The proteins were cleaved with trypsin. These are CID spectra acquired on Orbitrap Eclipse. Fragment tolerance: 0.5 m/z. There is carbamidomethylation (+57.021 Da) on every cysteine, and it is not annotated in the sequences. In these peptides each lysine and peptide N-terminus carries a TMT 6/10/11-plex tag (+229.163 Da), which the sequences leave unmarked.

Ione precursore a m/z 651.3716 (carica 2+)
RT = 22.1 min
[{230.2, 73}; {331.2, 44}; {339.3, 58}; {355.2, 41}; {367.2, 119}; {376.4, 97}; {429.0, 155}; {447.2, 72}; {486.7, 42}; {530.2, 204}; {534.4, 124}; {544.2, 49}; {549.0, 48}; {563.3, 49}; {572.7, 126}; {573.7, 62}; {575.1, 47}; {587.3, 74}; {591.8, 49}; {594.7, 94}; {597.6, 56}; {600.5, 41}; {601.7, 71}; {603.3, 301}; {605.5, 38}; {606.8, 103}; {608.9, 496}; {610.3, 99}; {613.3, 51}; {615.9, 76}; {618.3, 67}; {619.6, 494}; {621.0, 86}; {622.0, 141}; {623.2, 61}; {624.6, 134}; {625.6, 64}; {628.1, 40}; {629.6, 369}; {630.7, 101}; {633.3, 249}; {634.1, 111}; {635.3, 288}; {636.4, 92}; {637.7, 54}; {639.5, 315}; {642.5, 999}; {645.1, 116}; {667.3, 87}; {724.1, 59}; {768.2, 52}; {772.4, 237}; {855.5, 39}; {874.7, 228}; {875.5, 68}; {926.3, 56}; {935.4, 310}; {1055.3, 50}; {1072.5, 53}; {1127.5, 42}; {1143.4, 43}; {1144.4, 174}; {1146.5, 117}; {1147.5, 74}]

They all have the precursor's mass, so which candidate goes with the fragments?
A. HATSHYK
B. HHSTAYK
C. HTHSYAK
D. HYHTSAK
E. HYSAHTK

D, sequence HYHTSAK. Matches (b and y ions) = 4 for A, 6 for B, 8 for C, 12 for D and 6 for E.

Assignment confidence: 99%
Peak identities:
* 376.4 = y1
* 447.2 = y2
* 534.4 = y3
* 635.3 = y4
* 772.4 = y5
* 935.4 = y6
* 367.2 = b1
* 530.2 = b2
* 667.3 = b3
* 926.3 = b6
* 618.3 = y4-NH3
* 639.5 = a3
* 642.5 = p-H2O++
* 636.4 = y4 isotope